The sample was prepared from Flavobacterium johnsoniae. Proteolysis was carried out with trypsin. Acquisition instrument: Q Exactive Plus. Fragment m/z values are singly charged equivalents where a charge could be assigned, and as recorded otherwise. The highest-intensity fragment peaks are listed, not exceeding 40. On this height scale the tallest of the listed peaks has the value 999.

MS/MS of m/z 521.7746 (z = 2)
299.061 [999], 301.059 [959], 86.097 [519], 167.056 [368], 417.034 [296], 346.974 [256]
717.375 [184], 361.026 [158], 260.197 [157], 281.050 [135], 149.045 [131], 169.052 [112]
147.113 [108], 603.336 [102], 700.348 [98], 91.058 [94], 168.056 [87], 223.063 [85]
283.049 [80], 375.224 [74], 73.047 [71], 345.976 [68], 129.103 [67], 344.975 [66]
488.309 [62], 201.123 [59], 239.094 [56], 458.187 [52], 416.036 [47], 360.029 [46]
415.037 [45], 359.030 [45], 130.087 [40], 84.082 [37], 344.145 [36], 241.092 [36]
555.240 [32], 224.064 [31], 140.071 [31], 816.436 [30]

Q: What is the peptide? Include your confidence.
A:
#1 [Gln->pyro-Glu]-QTINVEEVK (prob. 99%)

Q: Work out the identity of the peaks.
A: 86.097 (immonium L/I); 717.375 (y6+); 147.113 (y1+); 603.336 (y5+); 700.348 (y6-NH3+); 375.224 (y3+); 129.103 (y1-H2O+); 130.087 (y1-NH3+); 84.082 (immonium K-NH3)